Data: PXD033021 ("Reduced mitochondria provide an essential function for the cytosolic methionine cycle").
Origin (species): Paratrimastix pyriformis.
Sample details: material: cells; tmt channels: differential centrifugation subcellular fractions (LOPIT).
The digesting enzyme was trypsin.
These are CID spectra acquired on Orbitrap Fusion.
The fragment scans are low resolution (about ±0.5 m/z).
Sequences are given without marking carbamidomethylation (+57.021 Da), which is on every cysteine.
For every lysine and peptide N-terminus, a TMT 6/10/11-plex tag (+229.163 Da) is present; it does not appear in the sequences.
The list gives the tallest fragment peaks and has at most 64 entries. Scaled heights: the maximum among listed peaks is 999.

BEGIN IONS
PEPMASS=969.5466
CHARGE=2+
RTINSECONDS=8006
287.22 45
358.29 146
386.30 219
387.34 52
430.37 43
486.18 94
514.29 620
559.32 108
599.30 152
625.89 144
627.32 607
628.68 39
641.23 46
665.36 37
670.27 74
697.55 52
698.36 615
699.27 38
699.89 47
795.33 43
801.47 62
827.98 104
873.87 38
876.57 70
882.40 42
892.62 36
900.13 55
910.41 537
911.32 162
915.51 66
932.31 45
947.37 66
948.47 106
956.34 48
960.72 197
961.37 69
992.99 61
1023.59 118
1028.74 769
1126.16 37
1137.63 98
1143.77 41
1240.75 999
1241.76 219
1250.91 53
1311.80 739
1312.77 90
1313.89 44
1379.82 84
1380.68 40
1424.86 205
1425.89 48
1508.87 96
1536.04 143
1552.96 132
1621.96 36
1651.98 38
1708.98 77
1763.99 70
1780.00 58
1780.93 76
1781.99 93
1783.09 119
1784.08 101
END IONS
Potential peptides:
1. GVQIAPDINLEELAAR - 0.99
Monoisotopic mass: 1937.0785 Da
Precursor error: +0.1 ppm
Share of listed intensity explained: 81%
Source protein: Katanin p60 ATPase-containing subunit A1 (KATNA1, A0ABQ8UK73)
Protein's organism: Paratrimastix pyriformis
Precursor neutral mass: 1937.079 Da
Residues whose order the peaks leave open: none
What each peak is: 287.22 b1, 358.29 a2, 386.30 b2, 387.34 b2 M+1, 430.37 y4, 486.18 a3, 514.29 b3, 559.32 y5, 599.30 a4, 627.32 b4, 698.36 b5, 699.27 b5 M+1, 795.33 b6, 801.47 y7, 882.40 a7, 892.62 b7-18, 910.41 b7, 911.32 b7 M+1, 915.51 y8, 960.72 prec-18^2, 1023.59 b8, 1028.74 y9, 1137.63 b9, 1143.77 y10, 1240.75 y11, 1241.76 y11 M+1, 1250.91 b10, 1311.80 y12, 1312.77 y12 M+1, 1379.82 b11, 1380.68 b11 M+1, 1424.86 y13, 1425.89 y13 M+1, 1508.87 b12, 1552.96 y14, 1621.96 b13, 1651.98 y15, 1763.99 b15